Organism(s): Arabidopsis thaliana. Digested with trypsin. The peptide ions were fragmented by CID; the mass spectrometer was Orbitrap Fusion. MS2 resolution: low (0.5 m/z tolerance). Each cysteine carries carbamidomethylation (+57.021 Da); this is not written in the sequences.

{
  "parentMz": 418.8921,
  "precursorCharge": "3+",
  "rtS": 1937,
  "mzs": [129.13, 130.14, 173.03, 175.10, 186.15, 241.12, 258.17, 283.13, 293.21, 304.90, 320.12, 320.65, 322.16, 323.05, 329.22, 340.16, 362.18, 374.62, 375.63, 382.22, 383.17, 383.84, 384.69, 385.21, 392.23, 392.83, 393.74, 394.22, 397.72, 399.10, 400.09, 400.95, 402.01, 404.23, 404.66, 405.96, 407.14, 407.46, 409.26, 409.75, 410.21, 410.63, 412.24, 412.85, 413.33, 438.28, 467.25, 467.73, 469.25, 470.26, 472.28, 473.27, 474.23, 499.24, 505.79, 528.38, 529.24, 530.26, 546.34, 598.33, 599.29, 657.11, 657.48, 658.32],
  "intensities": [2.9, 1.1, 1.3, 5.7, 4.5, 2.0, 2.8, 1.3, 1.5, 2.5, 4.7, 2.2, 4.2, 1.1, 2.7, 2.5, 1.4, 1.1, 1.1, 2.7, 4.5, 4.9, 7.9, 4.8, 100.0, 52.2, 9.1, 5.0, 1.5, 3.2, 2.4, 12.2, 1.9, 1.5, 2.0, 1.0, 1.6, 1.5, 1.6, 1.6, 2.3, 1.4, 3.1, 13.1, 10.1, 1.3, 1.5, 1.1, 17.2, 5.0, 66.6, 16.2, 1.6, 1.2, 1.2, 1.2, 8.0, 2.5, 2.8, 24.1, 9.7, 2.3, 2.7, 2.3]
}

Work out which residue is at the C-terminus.
That is arginine (R).

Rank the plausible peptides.
TRVDGKEFFR
Probability correct: 0.99

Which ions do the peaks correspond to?
175.10: y1; 241.12: b2-NH3; 258.17: b2; 322.16: y2; 340.16: b3-NH3; 392.23: y6^2; 412.85: precursor-H2O^3; 469.25: y3; 470.26: y3 13C; 472.28: b4; 473.27: b4 13C; 529.24: b5; 530.26: b5 13C; 598.33: y4; 599.29: y4 13C; 657.48: b6

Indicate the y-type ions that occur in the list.
y1, y2, y3, y4 and y6.

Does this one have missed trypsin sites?
2, on the C-terminal side of R2 and K6.

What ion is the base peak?
The peak at m/z 392.23 is y6^2: the last 6 residues (GKEFFR), charge 2+.